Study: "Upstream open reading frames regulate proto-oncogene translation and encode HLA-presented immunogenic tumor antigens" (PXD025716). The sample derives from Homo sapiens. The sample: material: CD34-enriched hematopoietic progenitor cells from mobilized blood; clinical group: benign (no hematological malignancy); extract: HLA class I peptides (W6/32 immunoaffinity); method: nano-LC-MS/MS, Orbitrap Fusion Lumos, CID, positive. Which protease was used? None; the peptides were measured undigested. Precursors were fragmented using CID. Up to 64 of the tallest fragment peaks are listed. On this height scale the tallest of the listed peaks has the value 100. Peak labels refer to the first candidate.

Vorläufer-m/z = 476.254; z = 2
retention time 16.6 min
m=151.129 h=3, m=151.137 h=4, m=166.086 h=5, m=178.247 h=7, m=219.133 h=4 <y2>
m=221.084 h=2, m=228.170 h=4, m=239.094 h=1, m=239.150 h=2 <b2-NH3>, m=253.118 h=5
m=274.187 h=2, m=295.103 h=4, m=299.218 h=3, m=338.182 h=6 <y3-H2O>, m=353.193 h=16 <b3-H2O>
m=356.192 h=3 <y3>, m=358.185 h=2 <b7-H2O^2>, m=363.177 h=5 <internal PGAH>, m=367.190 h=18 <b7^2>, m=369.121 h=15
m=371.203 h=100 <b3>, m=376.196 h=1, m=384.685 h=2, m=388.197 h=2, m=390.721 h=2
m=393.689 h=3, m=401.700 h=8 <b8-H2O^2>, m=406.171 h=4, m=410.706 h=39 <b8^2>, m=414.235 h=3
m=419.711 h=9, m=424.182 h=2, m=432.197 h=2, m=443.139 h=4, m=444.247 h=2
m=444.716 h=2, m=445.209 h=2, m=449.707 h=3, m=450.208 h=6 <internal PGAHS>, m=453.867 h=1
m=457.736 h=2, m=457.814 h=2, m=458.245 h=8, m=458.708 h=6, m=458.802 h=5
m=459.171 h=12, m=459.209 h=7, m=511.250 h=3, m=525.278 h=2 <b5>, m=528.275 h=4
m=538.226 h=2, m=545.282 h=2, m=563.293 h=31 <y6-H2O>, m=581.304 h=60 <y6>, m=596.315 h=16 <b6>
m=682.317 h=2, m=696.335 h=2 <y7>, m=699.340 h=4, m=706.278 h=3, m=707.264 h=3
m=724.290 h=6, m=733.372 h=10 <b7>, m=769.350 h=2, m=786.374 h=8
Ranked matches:
* VRDPGAHSL	almost certain, 99%
Modified residues: none
Calculated mass: 950.4934 Da
Cleavages seen: 6 of 8
From protein: Transcription factor 20 (TCF20, Q9UGU0)
Position in protein: 877-885
Taxon: Homo sapiens
Measured neutral mass: 950.493 Da
Residues whose order the peaks leave open: V1-R2, P4-G5
Likely interfering peptide: VKDANGNSF (2+), giving 166.086 y1 | 228.170 b2 | 253.118 y2 | 414.235 b4 | 424.182 y4 | 528.275 b5 | 538.226 y5 | 699.340 b7 | 724.290 y7 | 786.374 b8